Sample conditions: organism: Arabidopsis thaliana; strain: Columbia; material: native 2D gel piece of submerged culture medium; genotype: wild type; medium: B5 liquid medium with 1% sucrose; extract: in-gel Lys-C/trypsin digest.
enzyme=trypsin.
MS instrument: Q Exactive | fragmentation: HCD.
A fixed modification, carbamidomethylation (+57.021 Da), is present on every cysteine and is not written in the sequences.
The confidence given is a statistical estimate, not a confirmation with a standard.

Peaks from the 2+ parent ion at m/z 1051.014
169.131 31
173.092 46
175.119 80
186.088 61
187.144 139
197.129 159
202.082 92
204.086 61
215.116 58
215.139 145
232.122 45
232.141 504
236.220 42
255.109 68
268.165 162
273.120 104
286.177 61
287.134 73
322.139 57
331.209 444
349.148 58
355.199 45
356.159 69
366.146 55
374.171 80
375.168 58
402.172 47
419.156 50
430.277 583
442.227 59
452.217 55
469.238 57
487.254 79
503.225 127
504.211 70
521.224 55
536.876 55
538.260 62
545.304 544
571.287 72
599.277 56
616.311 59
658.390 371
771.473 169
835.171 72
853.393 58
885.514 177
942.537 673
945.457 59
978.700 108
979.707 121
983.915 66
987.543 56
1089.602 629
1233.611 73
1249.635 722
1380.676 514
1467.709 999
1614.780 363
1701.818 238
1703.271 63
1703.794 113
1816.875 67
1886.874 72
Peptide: ITANSFSMCFGNIIDVVGR
Conf.: very high, 99%
PTMs: only the fixed ones
Elemental formula: C91H145N25O28S2
Theoretical neutral mass: 2100.0132 Da
Backbone bonds with an ion: 17 of 18
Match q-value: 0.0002
Peak labels:
mz,ion
173.09,int(TA)
175.12,y1
186.09,int(AN)
187.14,a2
197.13,b2-H2O
202.08,int(NS)
215.12,y2-NH3
215.14,b2
232.14,y2
255.11,int(ANS-H2O)
268.17,b3-H2O
273.12,int(ANS)
286.18,b3
287.13,int(TAN)
322.14,int(SFS)
331.21,y3
349.15,int(NSF)
366.15,int(FSM)
430.28,y4
469.24,b5-H2O
487.25,b5
545.30,y5
616.31,b6-H2O
658.39,y6
771.47,y7
885.51,y8
942.54,y9
1089.60,y10
1249.64,y11
1380.68,y12
1467.71,y13
1614.78,y14
1701.82,y15
1886.87,y17